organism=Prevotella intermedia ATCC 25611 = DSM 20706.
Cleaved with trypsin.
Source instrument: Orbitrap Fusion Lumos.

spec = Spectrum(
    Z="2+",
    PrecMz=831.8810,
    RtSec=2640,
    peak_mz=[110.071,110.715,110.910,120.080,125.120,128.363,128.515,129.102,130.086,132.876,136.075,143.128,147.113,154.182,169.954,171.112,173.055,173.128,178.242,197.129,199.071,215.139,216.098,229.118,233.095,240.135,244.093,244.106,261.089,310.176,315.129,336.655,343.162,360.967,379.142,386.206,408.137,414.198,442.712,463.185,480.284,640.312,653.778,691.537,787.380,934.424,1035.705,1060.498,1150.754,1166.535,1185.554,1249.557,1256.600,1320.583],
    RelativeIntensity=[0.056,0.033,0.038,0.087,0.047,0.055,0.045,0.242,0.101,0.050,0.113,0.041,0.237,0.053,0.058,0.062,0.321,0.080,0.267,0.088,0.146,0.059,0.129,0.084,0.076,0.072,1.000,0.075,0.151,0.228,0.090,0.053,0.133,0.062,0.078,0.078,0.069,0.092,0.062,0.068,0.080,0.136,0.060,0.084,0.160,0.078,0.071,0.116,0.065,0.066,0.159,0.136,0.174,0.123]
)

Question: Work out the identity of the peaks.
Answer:
120.080  Imm-F
129.102  y1-H2O
130.086  y1-NH3
136.075  Imm-Y
147.113  y1
171.112  internal-AV
173.055  b2
216.098  a3
229.118  internal-DL
244.093  b3
310.176  y2
343.162  b4
379.142  internal-FC(cam)A
386.206  a5
414.198  b5
463.185  internal-SDLM(ox)
480.284  y4
640.312  y5
787.380  y6
934.424  y7
1185.554  y10-CH4SO
1249.557  y10
1256.600  y11-CH4SO

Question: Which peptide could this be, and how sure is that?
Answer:
#1 DGAVASDLM(ox)FC(cam)AVYK: firm

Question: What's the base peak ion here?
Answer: Ion b3 is the peak at m/z 244.093: the first 3 residues (DGA), charge 1+.